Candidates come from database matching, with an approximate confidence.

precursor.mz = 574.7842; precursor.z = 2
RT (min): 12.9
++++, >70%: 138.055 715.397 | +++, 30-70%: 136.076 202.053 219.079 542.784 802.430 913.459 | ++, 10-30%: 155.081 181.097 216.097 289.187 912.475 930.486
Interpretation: AM[+15.9949]QSPESIAAK - good, 90%
PTMs: oxidation on M2
Chemical formula: C47H81N13O18S
Precursor error: -0.4 ppm
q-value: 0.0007
Precursor neutral mass: 1147.554 Da
Identified fragments: b2-CH4SO = 155.081 | int. QS = 216.097 | b2 = 219.079 | y3 = 289.187 | precursor-CH4SO++ = 542.784 | y7 = 715.397 | y8 = 802.430 | y9-H2O = 912.475 | y9-NH3 = 913.459 | y9 = 930.486

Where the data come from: Sample details: material: biological traces on historical clothing; extract: SDS-PAGE single band, trypsin digest. Proteolysis was carried out with trypsin. Which instrument? Orbitrap Astral.